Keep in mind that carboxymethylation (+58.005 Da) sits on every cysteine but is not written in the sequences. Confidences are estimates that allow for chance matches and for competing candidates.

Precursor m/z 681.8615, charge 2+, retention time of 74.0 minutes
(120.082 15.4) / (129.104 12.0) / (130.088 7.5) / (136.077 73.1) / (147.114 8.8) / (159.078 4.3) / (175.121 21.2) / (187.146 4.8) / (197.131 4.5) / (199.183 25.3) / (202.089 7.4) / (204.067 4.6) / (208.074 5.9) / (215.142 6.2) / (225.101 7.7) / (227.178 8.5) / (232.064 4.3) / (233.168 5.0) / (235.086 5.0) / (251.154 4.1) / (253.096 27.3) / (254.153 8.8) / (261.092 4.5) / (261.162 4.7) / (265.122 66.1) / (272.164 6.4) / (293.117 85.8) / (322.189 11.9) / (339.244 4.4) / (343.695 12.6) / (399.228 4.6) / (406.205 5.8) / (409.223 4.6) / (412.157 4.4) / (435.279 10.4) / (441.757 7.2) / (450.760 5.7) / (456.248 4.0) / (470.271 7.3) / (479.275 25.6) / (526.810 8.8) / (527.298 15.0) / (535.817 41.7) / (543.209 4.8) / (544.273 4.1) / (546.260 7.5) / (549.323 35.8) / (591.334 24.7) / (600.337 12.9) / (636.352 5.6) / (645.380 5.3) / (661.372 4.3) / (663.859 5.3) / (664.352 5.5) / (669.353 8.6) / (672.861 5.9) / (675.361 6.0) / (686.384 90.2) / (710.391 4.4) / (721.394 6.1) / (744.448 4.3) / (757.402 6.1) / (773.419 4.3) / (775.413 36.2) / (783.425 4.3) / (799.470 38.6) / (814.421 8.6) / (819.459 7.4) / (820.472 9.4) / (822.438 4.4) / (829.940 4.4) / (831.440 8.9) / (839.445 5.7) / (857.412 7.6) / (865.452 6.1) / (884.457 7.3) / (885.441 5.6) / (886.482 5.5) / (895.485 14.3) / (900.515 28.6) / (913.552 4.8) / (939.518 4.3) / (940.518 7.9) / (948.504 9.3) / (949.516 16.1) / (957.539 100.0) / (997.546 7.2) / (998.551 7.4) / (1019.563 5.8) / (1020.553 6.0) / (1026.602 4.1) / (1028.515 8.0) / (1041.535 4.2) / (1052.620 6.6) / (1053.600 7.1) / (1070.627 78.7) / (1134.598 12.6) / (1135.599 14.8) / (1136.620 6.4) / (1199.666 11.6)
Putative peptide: YELGTIHNLFR - 99%
PTMs: none; Calculated monoisotopic mass: 1361.7092 Da; Precursor error: -0.5 ppm; Explained intensity: 68%; Bonds covered: 10 of 10; Neutral mass: 1361.708 Da
Fragment ions: imm. F (120.082); imm. Y (136.077); GT internal (159.078); y1 (175.121); TI-CO internal (187.146); TI-H2O internal (197.131); TI internal (215.142); LF-CO internal (233.168); IH internal (251.154); LGT-H2O internal (254.153); LF internal (261.162); a2 (265.122); LGT internal (272.164); b2 (293.117); y2 (322.189); y5++ (343.695); b3 (406.205); GTIH internal (409.223); y3 (435.279); y7-H2O++ (441.757); y7++ (450.760); y8-H2O++ (470.271); y8++ (479.275); y9-H2O++ (526.810); y9-NH3++ (527.298); y9++ (535.817); b5-H2O (546.260); y4 (549.323); y10-H2O++ (591.334); y10++ (600.337); y5-NH3 (669.353); precursor-H2O++ (672.861); y5 (686.384); y6 (799.470); b7 (814.421); y7 (900.515); y8-H2O (939.518); y8-NH3 (940.518); y8 (957.539); b9 (1041.535); y9-H2O (1052.620); y9-NH3 (1053.600); y9 (1070.627); y10 (1199.666)

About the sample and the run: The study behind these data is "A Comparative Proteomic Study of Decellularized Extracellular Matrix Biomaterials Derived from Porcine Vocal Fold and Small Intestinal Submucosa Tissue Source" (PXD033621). Source species: Sus scrofa. Experimental condition: material: small intestinal submucosa; treatment: decellularized (commercial). Cleaved with trypsin. Spectra were acquired on Orbitrap Fusion.